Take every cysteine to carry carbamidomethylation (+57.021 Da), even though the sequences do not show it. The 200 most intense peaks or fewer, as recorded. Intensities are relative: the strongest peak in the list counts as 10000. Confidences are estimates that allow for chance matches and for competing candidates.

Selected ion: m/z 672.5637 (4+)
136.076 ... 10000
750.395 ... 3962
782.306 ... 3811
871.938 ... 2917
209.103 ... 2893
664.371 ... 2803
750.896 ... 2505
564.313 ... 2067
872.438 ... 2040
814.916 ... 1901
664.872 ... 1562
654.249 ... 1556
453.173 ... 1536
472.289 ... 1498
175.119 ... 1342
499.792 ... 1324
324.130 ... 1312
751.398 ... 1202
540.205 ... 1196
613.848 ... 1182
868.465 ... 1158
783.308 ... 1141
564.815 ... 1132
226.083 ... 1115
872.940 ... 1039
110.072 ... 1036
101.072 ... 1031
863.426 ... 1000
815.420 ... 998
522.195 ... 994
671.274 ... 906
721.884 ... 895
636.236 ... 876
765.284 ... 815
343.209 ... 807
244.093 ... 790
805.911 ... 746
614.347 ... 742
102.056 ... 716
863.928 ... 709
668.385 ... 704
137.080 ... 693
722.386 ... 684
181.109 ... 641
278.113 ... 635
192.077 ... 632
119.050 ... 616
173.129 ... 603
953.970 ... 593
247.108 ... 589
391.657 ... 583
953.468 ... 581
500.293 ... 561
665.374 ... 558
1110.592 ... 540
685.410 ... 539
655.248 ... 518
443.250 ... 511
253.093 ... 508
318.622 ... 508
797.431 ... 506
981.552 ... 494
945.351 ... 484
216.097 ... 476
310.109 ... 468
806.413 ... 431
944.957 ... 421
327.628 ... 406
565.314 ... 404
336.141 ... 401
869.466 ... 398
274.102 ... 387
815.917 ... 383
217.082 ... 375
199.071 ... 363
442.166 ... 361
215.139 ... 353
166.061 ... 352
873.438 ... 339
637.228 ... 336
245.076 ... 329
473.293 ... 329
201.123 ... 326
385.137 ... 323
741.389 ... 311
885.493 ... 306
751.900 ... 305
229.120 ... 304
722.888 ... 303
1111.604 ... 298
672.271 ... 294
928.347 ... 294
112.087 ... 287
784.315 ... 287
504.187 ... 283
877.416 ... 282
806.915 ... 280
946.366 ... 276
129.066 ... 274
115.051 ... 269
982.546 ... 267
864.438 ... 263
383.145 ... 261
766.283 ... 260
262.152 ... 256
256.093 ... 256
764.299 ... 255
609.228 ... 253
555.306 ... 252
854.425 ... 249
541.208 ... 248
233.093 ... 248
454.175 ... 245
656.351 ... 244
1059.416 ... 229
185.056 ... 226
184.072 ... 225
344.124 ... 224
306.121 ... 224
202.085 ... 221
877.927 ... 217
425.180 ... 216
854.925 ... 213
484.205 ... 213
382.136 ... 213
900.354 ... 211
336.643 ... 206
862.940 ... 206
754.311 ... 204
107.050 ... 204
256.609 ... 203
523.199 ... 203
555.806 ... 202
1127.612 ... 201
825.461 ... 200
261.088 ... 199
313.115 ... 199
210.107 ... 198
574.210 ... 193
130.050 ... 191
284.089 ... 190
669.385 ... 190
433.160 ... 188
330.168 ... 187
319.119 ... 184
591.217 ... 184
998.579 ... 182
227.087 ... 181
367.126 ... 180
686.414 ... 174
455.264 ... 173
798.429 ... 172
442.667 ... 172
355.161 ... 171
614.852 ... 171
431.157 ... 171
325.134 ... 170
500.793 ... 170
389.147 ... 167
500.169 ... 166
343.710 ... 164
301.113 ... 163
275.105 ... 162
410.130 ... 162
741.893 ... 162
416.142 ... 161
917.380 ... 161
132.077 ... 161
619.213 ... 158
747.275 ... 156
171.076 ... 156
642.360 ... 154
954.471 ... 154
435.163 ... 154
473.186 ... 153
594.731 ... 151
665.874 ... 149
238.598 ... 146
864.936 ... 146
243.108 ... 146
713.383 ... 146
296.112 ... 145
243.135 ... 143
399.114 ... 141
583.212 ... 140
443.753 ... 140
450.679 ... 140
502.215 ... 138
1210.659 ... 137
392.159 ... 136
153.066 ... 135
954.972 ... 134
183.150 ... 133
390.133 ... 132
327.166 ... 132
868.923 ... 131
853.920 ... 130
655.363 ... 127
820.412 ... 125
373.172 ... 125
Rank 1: AHDESNQYNEGDTVEIAEGRPISR
Probability: 99%
Chemical formula: C110H171N35O44
Mass error: +1.4 ppm
Explained intensity: 86%
Bond coverage: 19 of 23
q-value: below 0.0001
Measured neutral mass: 2686.226 Da
Identified fragments: 175.12 y1, 262.15 y2, 472.29 y4, 685.41 y6, 343.21 y6++, 885.49 y8, 443.25 y8++, 998.58 y9, 499.79 y9++, 1127.61 y10, 564.31 y10++, 613.85 y11++, 664.37 y12++, 721.88 y13++, 750.40 y14++, 814.92 y15++, 871.94 y16++, 953.47 y17++, 209.10 b2, 324.13 b3, 453.17 b4, 540.21 b5, 654.25 b6, 327.63 b6++, 782.31 b7, 391.66 b7++, 473.19 b8++, 1059.42 b9, 594.73 b10++, 455.26 y4-NH3, 668.39 y6-NH3, 797.43 y7-NH3, 868.47 y8-NH3, 981.55 y9-NH3, 1110.59 y10-NH3, 555.31 y10-H2O++, 655.36 y12-H2O++, 741.39 y14-H2O++, 805.91 y15-H2O++, 862.94 y16-H2O++, 863.43 y16-NH3++, 944.96 y17-NH3++, 306.12 b3-H2O, 435.16 b4-H2O, 522.20 b5-H2O, 636.24 b6-H2O, 637.23 b6-NH3, 318.62 b6-H2O++, 764.30 b7-H2O, 765.28 b7-NH3, 383.15 b7-NH3++, 928.35 b8-NH3, 181.11 a2, 425.18 a4, 754.31 a7, 173.13 internal-TV-CO, 184.07 internal-SN-H2O, 199.07 internal-ES-H2O, 201.12 internal-TV, 202.09 internal-SN, 215.14 internal-EI-CO, 216.10 internal-NE-CO, 217.08 internal-ES, 226.08 internal-NE-H2O, 229.12 internal-VE, 243.11 internal-NQ, 243.14 internal-EI, 244.09 internal-NE, 245.08 internal-DE, 253.09 internal-HD, 256.09 internal-GDT-H2O, 274.10 internal-GDT, 278.11 internal-YN, 301.11 internal-NEG, 330.17 internal-TVE, 373.17 internal-GDTV, 382.14 internal-HDE, 416.14 internal-NEGD, 101.07 imm Q, 102.06 imm E, 110.07 imm H, 112.09 imm R-NH3, 136.08 imm Y, 137.08 imm Y 13C, 210.11 b2 13C, 227.09 internal-NE-H2O 13C, 275.11 internal-GDT 13C, 325.13 b3 13C, 343.71 y6++ 13C, 392.16 b7++ 13C, 443.75 y8++ 13C, 454.18 b4 13C, 473.29 y4 13C, 500.29 y9++ 13C, 500.79 y9++ 13C2, 523.20 b5-H2O 13C, 541.21 b5 13C, 555.81 y10-H2O++ 13C, 564.82 y10++ 13C, 565.31 y10++ 13C2, 614.35 y11++ 13C, 614.85 y11++ 13C2, 655.25 b6 13C, 664.87 y12++ 13C, 665.37 y12++ 13C2, 665.87 y12++ 13C3, 669.39 y6-NH3 13C, 686.41 y6 13C, 722.39 y13++ 13C, 722.89 y13++ 13C2, 741.89 y14-H2O++ 13C, 750.90 y14++ 13C, 751.40 y14++ 13C2, 751.90 y14++ 13C3, 766.28 b7-NH3 13C, 783.31 b7 13C, 784.32 b7 13C2, 798.43 y7-NH3 13C, 806.41 y15-H2O++ 13C, 806.92 y15-H2O++ 13C2, 815.42 y15++ 13C, 815.92 y15++ 13C2, 863.93 y16-NH3++ 13C, 864.44 y16-NH3++ 13C2, 864.94 y16-NH3++ 13C3, 869.47 y8-NH3 13C, 872.44 y16++ 13C, 872.94 y16++ 13C2, 873.44 y16++ 13C3, 953.97 y17++ 13C, 954.47 y17++ 13C2, 954.97 y17++ 13C3, 1111.60 y10-NH3 13C

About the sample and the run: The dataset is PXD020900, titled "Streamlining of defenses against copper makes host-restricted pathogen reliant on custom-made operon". Source species: Bordetella bronchiseptica. Experimental condition: material: cells; medium: Stainer-Scholte medium. Digestion: trypsin. Spectrometer: Q Exactive.